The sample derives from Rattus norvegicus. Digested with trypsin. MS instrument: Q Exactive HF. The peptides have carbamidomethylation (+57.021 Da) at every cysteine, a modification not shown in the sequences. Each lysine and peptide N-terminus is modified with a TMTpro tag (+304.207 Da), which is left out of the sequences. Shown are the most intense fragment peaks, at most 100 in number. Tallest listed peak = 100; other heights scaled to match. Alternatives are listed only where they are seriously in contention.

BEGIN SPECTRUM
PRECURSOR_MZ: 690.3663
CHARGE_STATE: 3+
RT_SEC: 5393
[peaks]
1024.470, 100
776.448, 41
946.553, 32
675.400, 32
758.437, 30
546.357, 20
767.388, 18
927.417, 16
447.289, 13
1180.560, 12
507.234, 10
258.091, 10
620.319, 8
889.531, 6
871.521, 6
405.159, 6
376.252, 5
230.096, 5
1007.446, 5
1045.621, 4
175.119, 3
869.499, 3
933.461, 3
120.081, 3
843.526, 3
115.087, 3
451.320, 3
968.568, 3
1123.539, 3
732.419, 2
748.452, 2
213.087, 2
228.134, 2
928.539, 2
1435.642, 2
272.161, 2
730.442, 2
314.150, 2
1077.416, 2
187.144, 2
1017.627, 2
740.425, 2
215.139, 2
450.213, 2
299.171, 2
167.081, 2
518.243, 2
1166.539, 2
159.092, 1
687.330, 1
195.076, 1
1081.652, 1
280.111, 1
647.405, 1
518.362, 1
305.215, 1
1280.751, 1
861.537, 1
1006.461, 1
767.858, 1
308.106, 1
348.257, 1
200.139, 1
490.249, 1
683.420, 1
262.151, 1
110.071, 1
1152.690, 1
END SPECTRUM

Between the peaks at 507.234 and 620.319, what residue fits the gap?
The gap amounts to 113.085; the matching residue is leucine or isoleucine (L/I) at residue mass 113.084.

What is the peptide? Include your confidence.
AAVETLGVPCFLGGMSR (0.99)

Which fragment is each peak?
120.081 Imm-F
175.119 y1
187.144 int. TL-CO
215.139 int. TL
228.134 int. LGG
230.096 int. PC-CO
258.091 int. PC
262.151 y2
272.161 int. TLG
280.111 int. CF-CO
305.215 whole tag
308.106 int. CF
348.257 a1
376.252 b1
405.159 int. PCF
447.289 b2
450.213 y4
507.234 y5
518.243 int. PCFL
518.362 a3
546.357 b3
620.319 y6
647.405 a4
675.400 b4
748.452 a5
758.437 b5-H2O
767.388 y7
776.448 b5
861.537 a6
871.521 b6-H2O
889.531 b6
927.417 y8
928.539 b7-H2O
946.553 b7
1006.461 y9-H2O
1007.446 y9-NH3
1017.627 a8
1024.470 y9
1045.621 b8
1123.539 y10
1180.560 y11

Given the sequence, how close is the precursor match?
Computed m/z 690.3663, giving 0.0 ppm error.

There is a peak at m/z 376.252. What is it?
That peak, m/z 376.252, is b1: the first residue (A), charge 1+.